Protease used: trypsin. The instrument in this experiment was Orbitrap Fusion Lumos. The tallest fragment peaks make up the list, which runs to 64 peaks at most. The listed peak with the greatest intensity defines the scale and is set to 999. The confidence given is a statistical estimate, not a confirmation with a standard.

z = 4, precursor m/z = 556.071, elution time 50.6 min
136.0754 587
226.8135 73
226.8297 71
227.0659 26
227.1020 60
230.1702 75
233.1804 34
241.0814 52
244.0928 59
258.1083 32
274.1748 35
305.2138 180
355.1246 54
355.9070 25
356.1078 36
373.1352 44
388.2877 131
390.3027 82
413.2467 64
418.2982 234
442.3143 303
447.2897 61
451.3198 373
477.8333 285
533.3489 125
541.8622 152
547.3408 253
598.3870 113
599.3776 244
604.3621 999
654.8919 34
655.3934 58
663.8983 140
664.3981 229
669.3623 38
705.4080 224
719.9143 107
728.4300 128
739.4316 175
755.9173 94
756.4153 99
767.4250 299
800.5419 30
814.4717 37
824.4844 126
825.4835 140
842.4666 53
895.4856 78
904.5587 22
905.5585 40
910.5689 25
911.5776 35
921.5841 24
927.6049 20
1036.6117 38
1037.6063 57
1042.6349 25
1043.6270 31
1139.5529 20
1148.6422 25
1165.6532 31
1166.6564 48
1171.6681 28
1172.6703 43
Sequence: [TMTpro]-LEGYQEDQAK[TMTpro]K[TMTpro] - near certain, 99%
Mods: a TMTpro tag on the N-terminus, a TMTpro tag on K10 and a TMTpro tag on K11; Intensity explained: 64%; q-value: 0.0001; Measured neutral mass: 2220.255 Da; Residues whose order the peaks leave open: none
Marked peaks: {"y1+": 451.3198, "y2++": 442.3143, "y3++": 477.8333, "y4++": 541.8622, "y5++": 599.3776, "y6++": 663.8983, "b1+": 418.2982, "b2+": 547.3408, "b3+": 604.3621, "b4+": 767.4250, "b5+": 895.4856, "b7+": 1139.5529, "y4-NH3++": 533.3489, "y6-H2O++": 654.8919, "a1+": 390.3027, "a4+": 739.4316, "internal-DQ": 244.0928, "internal-QE": 258.1083, "internal-QED-H2O": 355.1246, "internal-QED": 373.1352, "imm(Y)": 136.0754, "cleaved tag": 305.2138}